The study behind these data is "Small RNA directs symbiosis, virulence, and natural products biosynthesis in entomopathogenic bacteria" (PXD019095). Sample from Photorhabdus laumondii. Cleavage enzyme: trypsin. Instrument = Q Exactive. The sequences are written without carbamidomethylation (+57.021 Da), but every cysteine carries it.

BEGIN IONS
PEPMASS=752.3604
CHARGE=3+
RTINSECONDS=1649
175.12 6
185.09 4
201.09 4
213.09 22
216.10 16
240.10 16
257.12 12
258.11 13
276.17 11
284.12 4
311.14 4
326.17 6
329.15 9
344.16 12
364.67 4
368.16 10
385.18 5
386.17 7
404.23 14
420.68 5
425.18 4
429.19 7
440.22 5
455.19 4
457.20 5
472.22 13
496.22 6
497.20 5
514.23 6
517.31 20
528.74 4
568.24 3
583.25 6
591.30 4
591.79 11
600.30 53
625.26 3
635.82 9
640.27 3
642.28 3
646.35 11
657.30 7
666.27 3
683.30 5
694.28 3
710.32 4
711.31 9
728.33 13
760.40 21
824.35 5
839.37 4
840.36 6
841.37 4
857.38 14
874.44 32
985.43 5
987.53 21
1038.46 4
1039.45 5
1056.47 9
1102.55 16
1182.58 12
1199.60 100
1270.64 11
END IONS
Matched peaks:
  175.12 y(1) +R
  276.17 y(2) +T
  404.23 y(3) +Q
  517.31 y(4) +L
  646.35 y(5) +E
  760.40 y(6) +N
  874.44 y(7) +N
  987.53 y(8) +L
  1102.55 y(9) +D
  1199.60 y(10) +P
  600.30 y(10)^2
  1270.64 y(11) +A
  635.82 y(11)^2
  216.10 b(2) +SQ
  344.16 b(3) +Q
  472.22 b(4) +Q
  657.30 b(6) +QG
  728.33 b(7) +A
  857.38 b(8) +E
  985.43 b(9) +Q
  1056.47 b(10) +A
  1182.58 y(10)-NH3
  591.30 y(10)-H2O^2
  591.79 y(10)-NH3^2
  455.19 b(4)-NH3
  583.25 b(5)-NH3
  640.27 b(6)-NH3
  710.32 b(7)-H2O
  711.31 b(7)-NH3
  839.37 b(8)-H2O
  840.36 b(8)-NH3
  1038.46 b(10)-H2O
  1039.45 b(10)-NH3
  185.09 internal PD-CO
  201.09 internal AE
  213.09 internal PD
  240.10 internal EQ-H2O
  257.12 internal QQ
  258.11 internal EQ
  284.12 internal APD
  311.14 internal AEQ-H2O
  326.17 internal PDL
  329.15 internal AEQ
  385.18 internal QQQ
  386.17 internal QGAE
  440.22 internal PDLN
  457.20 internal DLNN
  683.30 internal PDLNNE
Possible identities:
  SQQQQGAEQAPDLNNELQTR | 0.99
Elemental formula: C90H147N31O37 | Monoisotopic mass: 2254.0574 Da | Matched intensity: 89% | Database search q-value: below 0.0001 | Source protein: Lysine--tRNA ligase (lysS, Q7N1C8) | Residues: 2-21 | Measured neutral mass: 2254.059 Da | Residues the ladder does not order: S1-Q2, Q5-G6